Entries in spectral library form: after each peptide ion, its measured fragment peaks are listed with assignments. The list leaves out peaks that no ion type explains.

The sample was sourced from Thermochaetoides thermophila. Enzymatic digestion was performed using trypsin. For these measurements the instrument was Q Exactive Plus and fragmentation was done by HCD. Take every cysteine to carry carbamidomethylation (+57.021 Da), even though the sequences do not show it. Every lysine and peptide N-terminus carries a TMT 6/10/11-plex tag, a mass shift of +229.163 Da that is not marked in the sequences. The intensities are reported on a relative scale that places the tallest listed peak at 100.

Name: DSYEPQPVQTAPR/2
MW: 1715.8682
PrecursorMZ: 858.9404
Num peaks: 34
169.133 6 PV-CO internal
175.119 11 y1
197.128 4 PV internal
226.118 7 PQ internal
230.169 25 cleaved tag
255.144 20 y2-NH3
272.171 12 y2
325.187 10 QPV internal
326.183 4 y3-NH3
343.208 7 y3
345.196 29 b1
404.233 8 a2
432.228 20 b2
444.255 5 y4
567.296 13 a3
572.315 4 y5
595.291 24 b3
696.336 20 a4
724.334 79 b4
768.435 22 y7
821.387 5 b5
849.931 14 precursor-H2O++
850.433 23 precursor-NH3++
896.491 5 y8
921.447 9 a6
949.441 45 b6
975.536 4 y9-H2O
993.545 100 y9
1122.586 20 y10
1145.563 10 b8
1273.618 6 b9
1285.650 12 y11
1372.679 31 y12
1445.702 5 b11
Estimated confidence: confident

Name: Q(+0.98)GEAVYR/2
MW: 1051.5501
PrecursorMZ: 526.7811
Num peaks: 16
112.086 8 Imm-R-NH3
136.075 40 Imm-Y
158.092 17 y1-NH3
175.118 100 y1
230.170 35 cleaved tag
359.212 5 b1
416.232 10 b2
508.286 29 y4
517.773 13 precursor-H2O++
545.275 43 b3
588.316 6 a4
616.312 91 b4
637.327 6 y5
715.385 5 b5
850.448 7 a6
878.444 33 b6
Estimated confidence: fairly confident

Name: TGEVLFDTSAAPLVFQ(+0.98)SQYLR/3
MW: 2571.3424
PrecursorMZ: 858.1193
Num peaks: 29
120.080 23 Imm-F
175.119 7 y1
183.149 13 PL-CO internal
211.144 16 PL internal
230.169 6 cleaved tag
263.102 13 FD internal
310.211 4 PLV internal
376.186 5 LFD internal
517.280 9 b3
616.349 39 b4
626.339 4 y10++
666.356 12 y5
729.433 71 b5
795.399 11 y6
876.501 24 b6
942.464 38 y7
991.528 24 b7
1041.534 26 y8
1092.575 3 b8
1154.617 11 y9
1161.597 8 b9-H2O
1179.603 6 b9
1232.640 4 b10-H2O
1250.648 10 b10
1251.669 100 y10
1321.682 16 b11
1322.696 19 y11
1393.745 6 y12
1480.768 3 y13
Estimated confidence: fairly confident

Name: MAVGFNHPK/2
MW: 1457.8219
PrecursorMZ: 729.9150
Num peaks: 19
110.071 10 Imm-H
230.169 54 cleaved tag
333.214 7 a1
361.210 12 b1
376.274 18 y1
432.246 19 b2
473.327 100 y2
531.314 13 b3
610.387 10 y3
707.411 7 a5
720.912 8 precursor-H2O++
724.429 10 y4
735.404 9 b5
849.449 32 b6
928.520 15 y6
958.509 20 a7
986.505 32 b7
1027.588 8 y7
1098.622 10 y8
Estimated confidence: confident